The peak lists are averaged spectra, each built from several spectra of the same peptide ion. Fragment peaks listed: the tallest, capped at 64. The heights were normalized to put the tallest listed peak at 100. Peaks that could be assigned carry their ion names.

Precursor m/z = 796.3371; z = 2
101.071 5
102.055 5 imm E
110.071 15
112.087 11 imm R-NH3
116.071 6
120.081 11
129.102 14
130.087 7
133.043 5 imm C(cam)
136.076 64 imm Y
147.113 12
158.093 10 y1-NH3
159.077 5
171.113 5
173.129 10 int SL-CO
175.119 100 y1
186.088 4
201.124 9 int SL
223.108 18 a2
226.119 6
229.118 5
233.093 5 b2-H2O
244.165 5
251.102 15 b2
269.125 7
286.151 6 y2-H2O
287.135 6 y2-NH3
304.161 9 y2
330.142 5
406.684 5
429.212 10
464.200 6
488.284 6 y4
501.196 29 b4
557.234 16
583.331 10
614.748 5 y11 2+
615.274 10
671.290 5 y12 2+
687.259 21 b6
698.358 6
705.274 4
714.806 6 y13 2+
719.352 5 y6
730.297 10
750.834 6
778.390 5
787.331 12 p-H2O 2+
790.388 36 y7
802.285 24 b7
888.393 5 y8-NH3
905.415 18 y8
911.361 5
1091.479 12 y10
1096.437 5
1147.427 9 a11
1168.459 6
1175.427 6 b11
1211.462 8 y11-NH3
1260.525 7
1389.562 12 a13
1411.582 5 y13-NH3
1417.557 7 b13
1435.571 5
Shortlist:
- YSLDADDAAC[+57.0215]AIER with a sodium ion in place of a proton (+21.982 Da); the site is not settled: confident, 99%
Protein match: 3-isopropylmalate dehydrogenase (leuB, P30125)
Taxon: Escherichia coli

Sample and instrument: The sample is from Escherichia coli. Peptides were fragmented with HCD.